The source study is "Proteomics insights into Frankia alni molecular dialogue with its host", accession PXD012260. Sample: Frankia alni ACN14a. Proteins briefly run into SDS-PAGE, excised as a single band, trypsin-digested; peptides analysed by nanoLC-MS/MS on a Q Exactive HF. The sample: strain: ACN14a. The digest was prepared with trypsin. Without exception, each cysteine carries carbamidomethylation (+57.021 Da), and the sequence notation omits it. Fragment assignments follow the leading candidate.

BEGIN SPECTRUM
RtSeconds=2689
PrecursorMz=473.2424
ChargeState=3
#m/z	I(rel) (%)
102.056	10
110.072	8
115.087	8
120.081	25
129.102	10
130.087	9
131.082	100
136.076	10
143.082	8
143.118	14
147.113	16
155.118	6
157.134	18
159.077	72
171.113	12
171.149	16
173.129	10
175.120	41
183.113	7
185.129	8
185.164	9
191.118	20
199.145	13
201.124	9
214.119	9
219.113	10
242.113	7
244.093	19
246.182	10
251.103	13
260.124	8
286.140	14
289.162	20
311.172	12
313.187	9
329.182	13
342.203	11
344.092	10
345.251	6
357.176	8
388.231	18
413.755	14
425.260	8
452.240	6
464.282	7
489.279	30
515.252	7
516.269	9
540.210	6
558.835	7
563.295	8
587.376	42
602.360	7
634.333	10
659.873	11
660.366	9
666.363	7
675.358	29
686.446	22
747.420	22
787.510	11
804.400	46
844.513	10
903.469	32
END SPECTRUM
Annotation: immonium E = 102.056; immonium H = 110.072; immonium F = 120.081; y1 = 175.120; a2 = 191.118; b2 = 219.113; y9^2 = 515.252; y4 = 516.269
Candidate peptides:
1. AFVAAAEELHFGR (0.55)
2. SAANGLVESYLHR selected as M+1 (0.15)